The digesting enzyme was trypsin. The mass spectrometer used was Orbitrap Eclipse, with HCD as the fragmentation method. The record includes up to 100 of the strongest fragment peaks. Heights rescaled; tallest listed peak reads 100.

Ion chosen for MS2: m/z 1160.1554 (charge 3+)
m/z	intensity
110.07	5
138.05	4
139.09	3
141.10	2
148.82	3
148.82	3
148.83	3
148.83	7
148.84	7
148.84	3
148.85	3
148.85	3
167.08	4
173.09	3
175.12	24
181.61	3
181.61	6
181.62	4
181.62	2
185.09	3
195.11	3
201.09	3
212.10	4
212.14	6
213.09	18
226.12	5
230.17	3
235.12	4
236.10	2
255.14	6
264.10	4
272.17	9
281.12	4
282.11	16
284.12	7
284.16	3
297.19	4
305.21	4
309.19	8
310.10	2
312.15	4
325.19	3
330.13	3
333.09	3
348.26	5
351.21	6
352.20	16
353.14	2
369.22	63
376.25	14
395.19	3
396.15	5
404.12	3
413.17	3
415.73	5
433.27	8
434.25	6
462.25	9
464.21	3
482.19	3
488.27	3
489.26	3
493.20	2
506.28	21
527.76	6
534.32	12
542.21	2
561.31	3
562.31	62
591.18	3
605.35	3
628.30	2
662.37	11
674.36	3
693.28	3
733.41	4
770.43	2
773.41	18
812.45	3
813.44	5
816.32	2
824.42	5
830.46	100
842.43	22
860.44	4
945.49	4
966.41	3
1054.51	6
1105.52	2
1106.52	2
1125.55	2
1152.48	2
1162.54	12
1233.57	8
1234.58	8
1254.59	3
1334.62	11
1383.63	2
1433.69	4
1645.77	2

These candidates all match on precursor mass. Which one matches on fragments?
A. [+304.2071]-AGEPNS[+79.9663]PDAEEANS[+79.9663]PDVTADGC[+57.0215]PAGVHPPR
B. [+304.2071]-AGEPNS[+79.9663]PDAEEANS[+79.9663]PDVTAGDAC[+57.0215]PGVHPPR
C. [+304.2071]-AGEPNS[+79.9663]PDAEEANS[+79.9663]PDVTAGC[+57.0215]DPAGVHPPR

Answer: C
Number of matched b and y ions: 19 for A, 17 for B and 21 for C.

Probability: 99%
Identified fragments:
H immonium 110.07
TA internal 173.09
y1 175.12
PD-CO internal 185.09
PP internal 195.11
AE internal 201.09
PN internal 212.10
PD internal 213.09
PAG internal 226.12
HP internal 235.12
y2-NH3 255.14
y2 272.17
GEP internal 284.12
whole tag 305.21
PDV internal 312.15
PAGV internal 325.19
AEE internal 330.13
GC[+57.0215]D internal 333.09
a1 348.26
y3-H2O 351.21
y3-NH3 352.20
y3 369.22
b1 376.25
AGC[+57.0215]D internal 404.12
PDAE internal 413.17
y8²⁺ 415.73
b2 433.27
PAGVH internal 462.25
y4-H2O 488.27
y4-NH3 489.26
y4 506.28
a3 534.32
PDAEE internal 542.21
b3 562.31
PNS[+79.9663]PD internal 591.18
y5 605.35
y6 662.37
y7 733.41
b5 773.41
y8-NH3 813.44
y8 830.46
b6-H3PO4 842.43
y9 945.49
b8-H3PO4 1054.51
y10 1105.52
y10 isotope 1106.52
b9-H3PO4 1125.55
b8 1152.48
y11 1162.54
y12 1233.57
y12 isotope 1234.58
b10-H3PO4 1254.59
y13 1334.62
b11-H3PO4 1383.63
y14 1433.69
y16 1645.77